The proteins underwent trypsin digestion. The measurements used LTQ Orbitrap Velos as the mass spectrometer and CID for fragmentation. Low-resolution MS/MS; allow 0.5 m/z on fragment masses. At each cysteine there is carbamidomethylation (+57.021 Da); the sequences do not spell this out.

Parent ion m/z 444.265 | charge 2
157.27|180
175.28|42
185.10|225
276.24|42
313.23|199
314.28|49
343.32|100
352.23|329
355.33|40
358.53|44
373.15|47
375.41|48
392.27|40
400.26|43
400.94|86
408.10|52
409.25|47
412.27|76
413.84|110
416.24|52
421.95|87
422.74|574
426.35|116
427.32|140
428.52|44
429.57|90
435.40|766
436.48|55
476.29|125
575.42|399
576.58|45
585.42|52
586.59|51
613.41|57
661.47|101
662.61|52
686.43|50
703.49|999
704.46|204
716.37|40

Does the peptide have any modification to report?
None to report.

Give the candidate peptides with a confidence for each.
AIQVTVEK, 99%

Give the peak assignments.
276.24: y2, 476.29: y4, 575.42: y5, 703.49: y6, 352.23: y6++, 185.10: b2, 313.23: b3, 412.27: b4, 686.43: y6-NH3, 343.32: y6-H2O++, 157.27: a2, 435.40: precursor-H2O++, 576.58: y5 isotope, 704.46: y6 isotope